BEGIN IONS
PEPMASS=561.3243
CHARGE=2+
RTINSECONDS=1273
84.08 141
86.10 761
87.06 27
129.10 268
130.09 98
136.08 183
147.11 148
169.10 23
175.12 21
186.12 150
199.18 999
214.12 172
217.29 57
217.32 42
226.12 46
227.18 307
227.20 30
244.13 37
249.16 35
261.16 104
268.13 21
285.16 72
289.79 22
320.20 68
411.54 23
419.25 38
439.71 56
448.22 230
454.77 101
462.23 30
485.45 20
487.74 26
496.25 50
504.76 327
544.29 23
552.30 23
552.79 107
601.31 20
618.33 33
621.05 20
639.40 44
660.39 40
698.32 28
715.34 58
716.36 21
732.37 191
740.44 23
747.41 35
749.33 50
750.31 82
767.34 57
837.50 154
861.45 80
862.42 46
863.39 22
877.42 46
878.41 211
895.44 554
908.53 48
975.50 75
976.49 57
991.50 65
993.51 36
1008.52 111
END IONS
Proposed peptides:
1. NVAPTPAKPAR - favoured
Assignments: [(175.12, "y1"), (639.40, "y6"), (320.20, "y6^2"), (740.44, "y7"), (837.50, "y8"), (419.25, "y8^2"), (908.53, "y9"), (454.77, "y9^2"), (214.12, "b2"), (285.16, "b3"), (268.13, "b3-NH3"), (87.06, "a1"), (186.12, "a2"), (84.08, "immonium K-NH3")]

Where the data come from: organism=Mus musculus. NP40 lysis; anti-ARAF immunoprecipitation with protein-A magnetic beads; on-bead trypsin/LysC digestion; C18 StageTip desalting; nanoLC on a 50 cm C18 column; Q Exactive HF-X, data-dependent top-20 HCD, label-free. The protease used was trypsin. Fragmentation by HCD; spectra measured on Q Exactive HF-X.